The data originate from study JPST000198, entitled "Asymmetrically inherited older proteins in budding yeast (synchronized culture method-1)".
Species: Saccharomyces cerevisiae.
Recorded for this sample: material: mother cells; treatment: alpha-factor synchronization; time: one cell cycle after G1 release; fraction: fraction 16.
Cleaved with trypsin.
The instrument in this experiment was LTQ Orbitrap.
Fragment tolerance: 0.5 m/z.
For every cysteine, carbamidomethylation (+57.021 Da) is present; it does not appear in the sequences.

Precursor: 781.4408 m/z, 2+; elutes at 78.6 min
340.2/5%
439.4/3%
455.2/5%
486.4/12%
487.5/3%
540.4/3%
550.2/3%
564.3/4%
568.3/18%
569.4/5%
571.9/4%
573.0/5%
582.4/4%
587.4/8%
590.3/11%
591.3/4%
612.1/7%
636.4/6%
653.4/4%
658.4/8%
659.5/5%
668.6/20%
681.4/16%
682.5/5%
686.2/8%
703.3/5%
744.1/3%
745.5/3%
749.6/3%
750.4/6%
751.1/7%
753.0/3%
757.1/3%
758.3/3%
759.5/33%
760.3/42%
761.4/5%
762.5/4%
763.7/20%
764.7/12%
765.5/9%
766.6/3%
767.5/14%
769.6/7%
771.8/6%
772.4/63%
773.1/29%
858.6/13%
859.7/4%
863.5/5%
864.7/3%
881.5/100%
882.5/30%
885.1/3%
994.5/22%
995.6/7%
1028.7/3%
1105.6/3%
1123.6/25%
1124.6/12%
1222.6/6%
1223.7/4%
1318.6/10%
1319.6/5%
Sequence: LILVEIPMNTGHPK
Chance of being right: 99%
Not ruled out: none found
Mods: none; Backbone bonds with an ion: 6 of 13; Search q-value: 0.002; Protein match: Uncharacterized protein YGR117C (YGR117C, P53270); Location: 357-370; Neutral mass: 1560.867 Da; Order taken from the database: P7-H12, P13-K14
Ions assigned:
340.2/5% <b3>
439.4/3% <b4>
455.2/5% <?>
486.4/12% <?>
487.5/3% <?>
540.4/3% <a5>
550.2/3% <b5-H2O>
564.3/4% <?>
568.3/18% <b5>
569.4/5% <b5 13C>
571.9/4% <?>
573.0/5% <?>
582.4/4% <?>
587.4/8% <?>
590.3/11% <?>
591.3/4% <?>
612.1/7% <?>
636.4/6% <?>
653.4/4% <?>
658.4/8% <?>
659.5/5% <?>
668.6/20% <y12++>
681.4/16% <b6>
682.5/5% <b6 13C>
686.2/8% <?>
703.3/5% <?>
744.1/3% <?>
745.5/3% <?>
749.6/3% <?>
750.4/6% <a7>
751.1/7% <?>
753.0/3% <?>
757.1/3% <?>
758.3/3% <?>
759.5/33% <?>
760.3/42% <b7-H2O>
761.4/5% <b7-H2O 13C>
762.5/4% <?>
763.7/20% <?>
764.7/12% <?>
765.5/9% <?>
766.6/3% <?>
767.5/14% <?>
769.6/7% <?>
771.8/6% <?>
772.4/63% <precursor-H2O++>
773.1/29% <?>
858.6/13% <?>
859.7/4% <?>
863.5/5% <?>
864.7/3% <?>
881.5/100% <y8>
882.5/30% <y8 13C>
885.1/3% <?>
994.5/22% <y9>
995.6/7% <?>
1028.7/3% <?>
1105.6/3% <y10-H2O>
1123.6/25% <y10>
1124.6/12% <?>
1222.6/6% <y11>
1223.7/4% <y11 13C>
1318.6/10% <b12>
1319.6/5% <b12 13C>